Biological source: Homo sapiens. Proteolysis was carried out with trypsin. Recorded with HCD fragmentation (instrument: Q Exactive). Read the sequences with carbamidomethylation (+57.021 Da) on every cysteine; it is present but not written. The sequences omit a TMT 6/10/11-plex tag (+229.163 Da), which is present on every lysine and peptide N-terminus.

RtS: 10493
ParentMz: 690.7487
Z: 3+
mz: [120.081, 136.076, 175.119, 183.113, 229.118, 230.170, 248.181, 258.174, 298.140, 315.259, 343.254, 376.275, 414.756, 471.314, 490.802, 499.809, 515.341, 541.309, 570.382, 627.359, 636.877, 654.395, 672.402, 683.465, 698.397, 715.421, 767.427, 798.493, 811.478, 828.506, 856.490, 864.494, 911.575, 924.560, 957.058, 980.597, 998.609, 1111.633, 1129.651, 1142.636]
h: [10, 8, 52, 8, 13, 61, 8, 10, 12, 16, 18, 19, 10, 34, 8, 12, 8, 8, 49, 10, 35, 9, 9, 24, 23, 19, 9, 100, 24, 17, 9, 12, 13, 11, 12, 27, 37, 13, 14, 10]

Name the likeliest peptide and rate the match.
IQVIDISMILAEAIRR, 0.99

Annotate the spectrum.
175.119 [y1], 229.118 [ID internal], 230.170 [tag ion], 258.174 [y4++], 315.259 [a1], 343.254 [b1], 414.756 [y7++], 471.314 [b2], 515.341 [y4], 570.382 [b3], 627.359 [y5-NH3], 636.877 [y11++], 683.465 [b4], 698.397 [y6-NH3], 715.421 [y6], 798.493 [b5], 811.478 [y7-NH3], 828.506 [y7], 864.494 [y15++], 911.575 [b6], 924.560 [y8-NH3], 980.597 [b7-H2O], 998.609 [b7], 1111.633 [b8-H2O], 1129.651 [b8], 1142.636 [y10-NH3]

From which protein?
Ribose-phosphate pyrophosphokinase 1 (PRPS1, P60891), residues 287 to 302 (shared; other genes: 1).

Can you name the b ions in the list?
b1, b2, b3, b4, b5, b6, b7 and b8.

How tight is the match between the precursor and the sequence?
Against the calculated m/z of 690.7484, the error is +0.4 ppm.

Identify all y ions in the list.
y1, y4, y6, y7, y11 and y15.